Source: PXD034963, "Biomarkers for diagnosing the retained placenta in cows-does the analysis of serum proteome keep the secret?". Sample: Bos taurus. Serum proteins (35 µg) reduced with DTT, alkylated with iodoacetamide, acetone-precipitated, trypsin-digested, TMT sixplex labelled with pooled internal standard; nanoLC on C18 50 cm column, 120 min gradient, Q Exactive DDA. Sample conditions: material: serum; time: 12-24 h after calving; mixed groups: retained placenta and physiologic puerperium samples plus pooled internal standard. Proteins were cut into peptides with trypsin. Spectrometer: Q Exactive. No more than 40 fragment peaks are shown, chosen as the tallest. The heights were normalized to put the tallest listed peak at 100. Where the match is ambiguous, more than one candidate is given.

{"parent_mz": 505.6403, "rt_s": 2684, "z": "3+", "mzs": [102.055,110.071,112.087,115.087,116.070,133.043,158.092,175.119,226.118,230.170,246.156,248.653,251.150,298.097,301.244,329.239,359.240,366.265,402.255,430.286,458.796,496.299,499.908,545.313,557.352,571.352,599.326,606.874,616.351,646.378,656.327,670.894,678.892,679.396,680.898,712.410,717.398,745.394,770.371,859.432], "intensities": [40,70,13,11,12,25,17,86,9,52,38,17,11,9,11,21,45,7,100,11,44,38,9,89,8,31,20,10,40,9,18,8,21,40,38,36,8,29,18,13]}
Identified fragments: {"y1+": 175.119, "y5+": 599.326, "y6+": 712.410, "b3++": 402.255, "b4++": 458.796, "b6++": 571.352, "b7++": 606.874, "b8++": 670.894, "y1-NH3+": 158.092, "R-NH3 immonium": 112.087, "whole tag": 230.170}
Likeliest peptide: [TMT6plex]-TK[TMT6plex]DLPQAQR (confidence 0.99)
PTMs: a TMT 6/10/11-plex tag on the N-terminus and a TMT 6/10/11-plex tag on K2 | Calculated monoisotopic mass: 1513.8982 Da | Error: +0.6 ppm | Explained intensity: 37% | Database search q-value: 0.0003 | Organism: Bos taurus | Residues whose order the peaks leave open: T1-D3, P5-Q6